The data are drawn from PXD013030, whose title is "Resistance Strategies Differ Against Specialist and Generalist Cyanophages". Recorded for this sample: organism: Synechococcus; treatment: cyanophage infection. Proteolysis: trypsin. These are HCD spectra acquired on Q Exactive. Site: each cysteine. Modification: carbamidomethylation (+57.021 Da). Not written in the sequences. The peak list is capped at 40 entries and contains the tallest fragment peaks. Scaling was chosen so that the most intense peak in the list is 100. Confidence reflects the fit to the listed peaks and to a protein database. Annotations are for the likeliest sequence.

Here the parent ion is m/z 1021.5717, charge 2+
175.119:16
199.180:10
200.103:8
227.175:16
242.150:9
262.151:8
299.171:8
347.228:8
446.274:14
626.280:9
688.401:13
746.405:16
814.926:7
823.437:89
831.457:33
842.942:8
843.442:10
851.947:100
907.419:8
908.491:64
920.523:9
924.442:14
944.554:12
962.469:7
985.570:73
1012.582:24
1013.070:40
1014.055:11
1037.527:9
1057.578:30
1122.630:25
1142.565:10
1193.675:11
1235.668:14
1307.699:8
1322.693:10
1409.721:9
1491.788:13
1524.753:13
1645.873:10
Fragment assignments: 175.12 y(1), 262.15 y(2), 446.27 y(4), 688.40 y(6), 985.57 y(9), 1122.63 y(10), 1193.68 y(11), 1307.70 y(12), 1491.79 y(14), 746.41 y(14)++, 1645.87 y(16), 823.44 y(16)++, 851.95 y(17)++, 908.49 y(18)++, 227.18 b(2), 920.52 b(10), 1057.58 b(11), 814.93 y(16)-NH3++, 842.94 y(17)-H2O++, 843.44 y(17)-NH3++, 199.18 a(2), 1012.58 p-H2O++, 1013.07 p-NH3++
Best match: LLLGPGPSNAHPTVLEALSR
Probability: 0.99
Mods: none; Molecular formula: C91H152N26O27; Precursor mass error: -1.6 ppm; Explained intensity: 76%; Observed mass: 2041.129 Da